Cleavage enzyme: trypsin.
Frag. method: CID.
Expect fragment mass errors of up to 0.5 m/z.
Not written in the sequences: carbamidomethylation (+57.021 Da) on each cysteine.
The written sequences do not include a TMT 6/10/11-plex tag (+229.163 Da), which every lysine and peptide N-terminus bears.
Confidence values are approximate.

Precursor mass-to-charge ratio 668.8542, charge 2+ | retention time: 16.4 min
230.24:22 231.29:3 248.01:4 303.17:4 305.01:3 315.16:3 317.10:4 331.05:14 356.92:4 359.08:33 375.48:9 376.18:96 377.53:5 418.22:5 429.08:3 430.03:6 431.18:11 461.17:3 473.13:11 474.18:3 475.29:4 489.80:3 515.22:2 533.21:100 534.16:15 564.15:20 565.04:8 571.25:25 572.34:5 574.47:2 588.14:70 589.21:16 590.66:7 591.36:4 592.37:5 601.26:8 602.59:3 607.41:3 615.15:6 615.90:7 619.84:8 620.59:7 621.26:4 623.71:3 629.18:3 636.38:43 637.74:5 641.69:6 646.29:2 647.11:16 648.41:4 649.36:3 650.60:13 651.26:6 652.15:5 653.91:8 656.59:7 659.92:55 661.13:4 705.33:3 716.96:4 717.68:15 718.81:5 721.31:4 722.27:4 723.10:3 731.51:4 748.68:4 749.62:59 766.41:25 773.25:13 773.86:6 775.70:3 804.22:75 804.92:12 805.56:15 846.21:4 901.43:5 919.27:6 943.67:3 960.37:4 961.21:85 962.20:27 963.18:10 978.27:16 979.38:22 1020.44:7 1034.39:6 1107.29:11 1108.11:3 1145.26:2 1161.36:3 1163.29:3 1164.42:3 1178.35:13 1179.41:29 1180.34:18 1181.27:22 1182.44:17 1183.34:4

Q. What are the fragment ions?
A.
b1	317.10
y4²⁺	359.08
y1	376.18
b2	418.22
y2-H2O	473.13
b3-H2O	515.22
b3	533.21
b3 13C	534.16
y3-NH3	571.25
y3-NH3 13C	572.34
y3	588.14
y3 13C	589.21
precursor-H2O²⁺	659.92
y5	804.22
b6	846.21
y6-H2O	901.43
b7	961.21
b7 13C	962.20
y7	1020.44

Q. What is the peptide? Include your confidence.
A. STDSEPDK
Reliability: firm